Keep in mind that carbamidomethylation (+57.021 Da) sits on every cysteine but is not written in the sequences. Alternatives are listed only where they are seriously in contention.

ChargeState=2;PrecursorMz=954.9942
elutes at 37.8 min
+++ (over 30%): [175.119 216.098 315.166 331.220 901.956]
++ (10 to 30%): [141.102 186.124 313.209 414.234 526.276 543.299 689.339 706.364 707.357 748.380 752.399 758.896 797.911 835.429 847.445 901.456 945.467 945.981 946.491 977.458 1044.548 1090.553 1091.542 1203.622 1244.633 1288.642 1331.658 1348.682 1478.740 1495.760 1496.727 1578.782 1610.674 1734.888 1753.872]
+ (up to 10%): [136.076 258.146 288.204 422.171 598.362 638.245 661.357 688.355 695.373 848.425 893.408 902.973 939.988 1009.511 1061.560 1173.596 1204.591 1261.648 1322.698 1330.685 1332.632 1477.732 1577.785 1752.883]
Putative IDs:
- SQVVFSAEELIYPDRR - confident, 99%
Molecular formula: C85H133N23O27
Matched intensity: 72%
Cleavages seen: 12 of 15
Precursor neutral mass: 1907.974 Da
Order not fixed by the main ion series: S1-Q2, A7-E8, P13-D14
Annotated peaks: 175.12 [y1]; 331.22 [y2]; 543.30 [y4]; 706.36 [y5]; 1061.56 [y8]; 1261.65 [y10]; 1348.68 [y11]; 1495.76 [y12]; 748.38 [y12²⁺]; 797.91 [y13²⁺]; 847.45 [y14²⁺]; 216.10 [b2]; 315.17 [b3]; 414.23 [b4]; 848.43 [b8]; 977.46 [b9]; 1090.55 [b10]; 1203.62 [b11]; 1578.78 [b14]; 1734.89 [b15]; 313.21 [y2-H2O]; 526.28 [y4-NH3]; 688.36 [y5-H2O]; 689.34 [y5-NH3]; 1044.55 [y8-NH3]; 1173.60 [y9-NH3]; 1244.63 [y10-NH3]; 1330.69 [y11-H2O]; 1331.66 [y11-NH3]; 1477.73 [y12-H2O]; 1478.74 [y12-NH3]; 1577.79 [y13-NH3]; 902.97 [y15-NH3²⁺]; 945.98 [precursor-H2O²⁺]; 946.49 [precursor-NH3²⁺]; 136.08 [immonium Y]

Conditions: Origin (species): Homo sapiens. Sample details: run type: fraction series; strain: MHCC97H; material: cells; health: hepatocellular carcinoma; method: Q Exactive, data-dependent LC-MS/MS; fraction: fraction 7. These are HCD spectra.